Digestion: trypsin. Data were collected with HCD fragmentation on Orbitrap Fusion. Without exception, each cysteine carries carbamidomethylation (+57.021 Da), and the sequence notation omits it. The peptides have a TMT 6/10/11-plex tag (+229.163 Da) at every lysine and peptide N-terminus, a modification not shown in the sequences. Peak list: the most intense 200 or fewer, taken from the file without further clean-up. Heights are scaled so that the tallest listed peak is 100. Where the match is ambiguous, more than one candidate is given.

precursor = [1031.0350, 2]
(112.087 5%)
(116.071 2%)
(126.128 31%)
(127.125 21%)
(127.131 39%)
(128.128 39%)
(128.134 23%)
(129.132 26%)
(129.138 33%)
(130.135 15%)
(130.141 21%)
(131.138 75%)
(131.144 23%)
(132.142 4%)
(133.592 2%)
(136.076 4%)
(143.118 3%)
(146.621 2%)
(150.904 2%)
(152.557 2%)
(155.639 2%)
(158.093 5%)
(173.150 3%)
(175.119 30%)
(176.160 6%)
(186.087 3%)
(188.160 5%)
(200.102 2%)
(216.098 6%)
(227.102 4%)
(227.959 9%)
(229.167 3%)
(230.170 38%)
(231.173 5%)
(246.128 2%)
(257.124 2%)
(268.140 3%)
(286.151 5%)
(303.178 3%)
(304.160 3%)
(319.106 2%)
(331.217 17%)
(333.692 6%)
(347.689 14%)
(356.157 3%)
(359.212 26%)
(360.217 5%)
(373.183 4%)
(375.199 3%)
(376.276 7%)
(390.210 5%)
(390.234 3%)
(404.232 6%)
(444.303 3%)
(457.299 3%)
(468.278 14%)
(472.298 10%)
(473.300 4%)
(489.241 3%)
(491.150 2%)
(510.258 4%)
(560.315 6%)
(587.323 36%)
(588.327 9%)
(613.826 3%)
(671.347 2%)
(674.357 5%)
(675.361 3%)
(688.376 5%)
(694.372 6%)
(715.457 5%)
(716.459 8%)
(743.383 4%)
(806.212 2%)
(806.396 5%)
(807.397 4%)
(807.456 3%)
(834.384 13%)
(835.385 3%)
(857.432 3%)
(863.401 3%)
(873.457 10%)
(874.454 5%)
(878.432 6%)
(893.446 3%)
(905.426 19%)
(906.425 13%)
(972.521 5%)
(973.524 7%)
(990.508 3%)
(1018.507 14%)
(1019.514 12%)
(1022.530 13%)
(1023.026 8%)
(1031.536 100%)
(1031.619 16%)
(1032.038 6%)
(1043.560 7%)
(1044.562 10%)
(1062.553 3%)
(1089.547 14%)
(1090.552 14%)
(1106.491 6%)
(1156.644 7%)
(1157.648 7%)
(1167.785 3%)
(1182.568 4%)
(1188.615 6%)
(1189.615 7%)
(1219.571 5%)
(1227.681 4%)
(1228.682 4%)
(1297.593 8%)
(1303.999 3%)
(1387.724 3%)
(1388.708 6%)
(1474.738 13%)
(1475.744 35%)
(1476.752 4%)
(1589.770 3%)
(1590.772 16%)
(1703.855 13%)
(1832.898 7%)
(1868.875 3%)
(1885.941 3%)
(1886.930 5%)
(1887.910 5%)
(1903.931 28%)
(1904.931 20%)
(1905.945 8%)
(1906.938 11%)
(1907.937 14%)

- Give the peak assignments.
  175.119: y1 +R | 303.178: y2 +Q | 390.210: y3 +S | 560.315: y5 +GL | 688.376: y6 +Q | 873.457: y8 +NA | 972.521: y9 +V | 1043.560: y10 +A | 1156.644: y11 +L | 1227.681: y12 +A | 1387.724: y13 +C | 1474.738: y14 +S | 1589.770: y15 +D | 359.212: b1 +E | 472.298: b2 +L | 587.323: b3 +D | 674.357: b4 +S | 834.384: b5 +C | 905.426: b6 +A | 1018.507: b7 +L | 1089.547: b8 +A | 1188.615: b9 +V | 158.093: y1-NH3 | 286.151: y2-NH3 | 373.183: y3-NH3 | 671.347: y6-NH3 | 331.217: a1 | 444.303: a2 | 806.396: a5 | 990.508: a7 | 1022.530: p-NH3(2+) | 186.087: internal NA | 200.102: internal AQ | 216.098: internal SQ | 257.124: internal AQG | 319.106: internal SCA | 112.087: R-NH3 immonium | 230.170: cleaved tag | 126.128: tag reporter | 127.125: tag reporter | 127.131: tag reporter | 128.128: tag reporter | 128.134: tag reporter | 129.132: tag reporter | 129.138: tag reporter | 130.135: tag reporter | 130.141: tag reporter | 131.138: tag reporter | 131.144: tag reporter | 132.142: tag reporter M+1 | 231.173: cleaved tag M+1 | 360.217: b1 M+1 | 473.300: b2 M+1 | 588.327: b3 M+1 | 675.361: b4 M+1 | 807.397: a5 M+1 | 835.385: b5 M+1 | 874.454: y8 M+1 | 906.425: b6 M+1 | 1019.514: b7 M+1 | 1023.026: p-NH3(2+) M+1 | 1090.552: b8 M+1 | 1157.648: y11 M+1 | 1189.615: b9 M+1 | 1228.682: y12 M+1

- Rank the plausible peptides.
  ELDSCALAVNAQGLSQR, secure

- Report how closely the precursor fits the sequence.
  The calculated value is m/z 1031.0334, and the resulting error is +1.5 ppm.

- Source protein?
  Rhea, isoform B (rhea, Q9VSL8), residues 1681 to 1697 (shared; other genes: 1).